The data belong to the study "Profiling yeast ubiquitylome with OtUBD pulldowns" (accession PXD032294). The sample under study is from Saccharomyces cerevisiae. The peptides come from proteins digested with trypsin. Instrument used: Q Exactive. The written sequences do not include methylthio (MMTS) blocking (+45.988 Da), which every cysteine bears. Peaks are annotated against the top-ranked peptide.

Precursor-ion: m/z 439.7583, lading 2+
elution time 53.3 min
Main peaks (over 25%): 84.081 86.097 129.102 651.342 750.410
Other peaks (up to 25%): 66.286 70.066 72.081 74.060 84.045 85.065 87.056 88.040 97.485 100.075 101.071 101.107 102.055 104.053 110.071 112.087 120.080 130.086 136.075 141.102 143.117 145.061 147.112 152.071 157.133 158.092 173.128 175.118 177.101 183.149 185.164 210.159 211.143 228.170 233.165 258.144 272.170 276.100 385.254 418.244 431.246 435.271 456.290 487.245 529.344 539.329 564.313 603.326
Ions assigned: 175.118 (y1), 435.271 (y3), 564.313 (y4), 651.342 (y5), 750.410 (y6), 228.170 (b2), 158.092 (y1-NH3), 418.244 (y3-NH3), 210.159 (b2-H2O), 211.143 (b2-NH3), 101.107 (a1), 431.246 (precursor-NH3²⁺), 72.081 (imm(V)), 84.045 (imm(E-H2O)), 84.081 (imm(K-NH3)), 86.097 (imm(L/I)), 102.055 (imm(E)), 112.087 (imm(R-NH3)), 120.080 (imm(F))
Best candidate: KVSEFLR, near certain
Elemental formula: C40H67N11O11
Monoisotopic mass: 877.5022 Da
Error: -0.1 ppm
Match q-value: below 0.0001
Source protein: Probable ATP-dependent permease (ADP1, P25371)
Measured neutral mass: 877.502 Da
Order taken from the database: F5-L6